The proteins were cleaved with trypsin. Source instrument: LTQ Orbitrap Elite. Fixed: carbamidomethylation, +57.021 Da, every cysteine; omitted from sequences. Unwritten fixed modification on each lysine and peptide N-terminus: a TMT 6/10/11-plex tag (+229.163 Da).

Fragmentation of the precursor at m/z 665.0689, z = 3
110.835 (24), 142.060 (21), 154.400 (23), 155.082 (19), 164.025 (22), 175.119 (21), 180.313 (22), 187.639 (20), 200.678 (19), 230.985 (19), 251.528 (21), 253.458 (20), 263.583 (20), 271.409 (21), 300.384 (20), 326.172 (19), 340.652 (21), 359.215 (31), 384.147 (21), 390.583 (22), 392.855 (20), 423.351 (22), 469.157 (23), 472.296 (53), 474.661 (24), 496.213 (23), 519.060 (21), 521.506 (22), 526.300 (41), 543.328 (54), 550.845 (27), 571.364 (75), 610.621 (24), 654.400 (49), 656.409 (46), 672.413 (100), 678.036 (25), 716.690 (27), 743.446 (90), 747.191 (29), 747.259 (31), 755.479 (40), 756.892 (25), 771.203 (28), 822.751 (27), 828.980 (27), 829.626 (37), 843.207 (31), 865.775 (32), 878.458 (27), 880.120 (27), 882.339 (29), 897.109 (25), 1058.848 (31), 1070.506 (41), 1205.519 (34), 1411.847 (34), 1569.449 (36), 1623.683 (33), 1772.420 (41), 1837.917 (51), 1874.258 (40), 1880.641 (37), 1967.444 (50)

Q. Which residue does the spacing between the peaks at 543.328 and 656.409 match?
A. The match is leucine or isoleucine (L/I): gap 113.081, residue mass 113.084.

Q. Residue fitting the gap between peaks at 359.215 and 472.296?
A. They sit 113.081 apart, and that matches leucine or isoleucine (L/I) (residue mass 113.084).

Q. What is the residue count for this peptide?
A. Number of residues: 17.

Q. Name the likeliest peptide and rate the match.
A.
1. ELVTAPLDGLVLPGITR	99%

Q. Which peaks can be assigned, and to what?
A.
- y1, 175.12
- int PLD, 326.17
- b1, 359.22
- b2, 472.30
- y5-NH3, 526.30
- y5, 543.33
- b3, 571.36
- b4-H2O, 654.40
- y6, 656.41
- b4, 672.41
- b5, 743.45
- y7, 755.48